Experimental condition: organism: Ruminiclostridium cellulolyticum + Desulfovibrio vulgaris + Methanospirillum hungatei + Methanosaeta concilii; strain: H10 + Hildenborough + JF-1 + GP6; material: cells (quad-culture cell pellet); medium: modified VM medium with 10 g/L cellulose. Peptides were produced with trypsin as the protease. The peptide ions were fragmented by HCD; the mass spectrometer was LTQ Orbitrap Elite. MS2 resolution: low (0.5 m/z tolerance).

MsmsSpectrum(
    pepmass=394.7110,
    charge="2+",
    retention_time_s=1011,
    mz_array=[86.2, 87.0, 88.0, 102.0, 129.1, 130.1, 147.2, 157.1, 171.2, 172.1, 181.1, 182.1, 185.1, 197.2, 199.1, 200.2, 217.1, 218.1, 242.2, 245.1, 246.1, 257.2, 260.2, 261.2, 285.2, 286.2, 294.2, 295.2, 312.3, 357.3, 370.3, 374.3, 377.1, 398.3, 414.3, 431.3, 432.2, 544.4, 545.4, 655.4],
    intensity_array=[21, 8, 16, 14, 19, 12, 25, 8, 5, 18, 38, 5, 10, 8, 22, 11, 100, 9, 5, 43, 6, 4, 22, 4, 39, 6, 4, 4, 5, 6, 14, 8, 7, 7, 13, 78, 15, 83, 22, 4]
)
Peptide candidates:
  DELGNLK (99%)
Matched intensity: 64% | Backbone bonds with an ion: 5 of 6 | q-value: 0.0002 | Protein: Peptidase M16 domain protein (Ccel_2447, B8I611) | Location: 625-631 | Observed mass: 787.407 Da | Residues the ladder does not order: D1-E2
Assignments: y1 147.2 | y2 260.2 | y3 374.3 | y4 431.3 | y5 544.4 | b2 245.1 | y1-H2O 129.1 | y2-H2O 242.2 | y3-NH3 357.3 | y4-NH3 414.3 | y6-H2O 655.4 | a1 88.0 | a2 217.1 | Imm-L/I 86.2 | y4+i 432.2 | y5+i 545.4